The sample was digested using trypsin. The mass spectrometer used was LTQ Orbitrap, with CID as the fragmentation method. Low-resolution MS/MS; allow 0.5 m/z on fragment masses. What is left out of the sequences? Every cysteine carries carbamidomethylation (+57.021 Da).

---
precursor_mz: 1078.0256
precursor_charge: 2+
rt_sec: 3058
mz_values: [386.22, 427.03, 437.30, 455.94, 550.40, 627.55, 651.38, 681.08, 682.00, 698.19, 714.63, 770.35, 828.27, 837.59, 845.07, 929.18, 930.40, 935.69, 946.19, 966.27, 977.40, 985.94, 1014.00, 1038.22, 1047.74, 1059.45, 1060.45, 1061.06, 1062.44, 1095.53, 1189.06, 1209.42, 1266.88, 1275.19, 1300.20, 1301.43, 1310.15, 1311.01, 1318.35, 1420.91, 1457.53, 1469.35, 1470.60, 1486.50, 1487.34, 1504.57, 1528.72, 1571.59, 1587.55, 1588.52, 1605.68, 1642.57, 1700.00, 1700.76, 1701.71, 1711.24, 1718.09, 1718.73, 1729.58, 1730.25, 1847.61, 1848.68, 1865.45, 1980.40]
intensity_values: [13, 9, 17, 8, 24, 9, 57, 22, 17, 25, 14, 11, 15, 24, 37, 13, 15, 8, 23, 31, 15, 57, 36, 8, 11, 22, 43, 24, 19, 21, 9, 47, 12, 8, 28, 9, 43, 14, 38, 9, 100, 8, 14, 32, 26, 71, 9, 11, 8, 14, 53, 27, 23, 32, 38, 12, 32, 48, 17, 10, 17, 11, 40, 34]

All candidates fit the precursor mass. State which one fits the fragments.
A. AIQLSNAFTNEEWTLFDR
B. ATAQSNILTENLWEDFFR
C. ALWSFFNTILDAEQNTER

AIQLSNAFTNEEWTLFDR, candidate A.

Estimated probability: 0.99
Identified fragments: 437.30 y3 | 550.40 y4 | 651.38 y5 | 966.27 y7 | 1095.53 y8 | 1209.42 y9 | 1310.15 y10 | 1457.53 y11 | 1528.72 y12 | 1642.57 y13 | 1729.58 y14 | 985.94 y16^2+ | 698.19 b7 | 845.07 b8 | 946.19 b9 | 1060.45 b10 | 1318.35 b12 | 1504.57 b13 | 1605.68 b14 | 1718.73 b15 | 681.08 b7-17 | 828.27 b8-17 | 1486.50 b13-18 | 1587.55 b14-18 | 1588.52 b14-17 | 1700.76 b15-18 | 1701.71 b15-17 | 1847.61 b16-18 | 1311.01 y10 M+1 | 1487.34 b13-18 M+1 | 1848.68 b16-18 M+1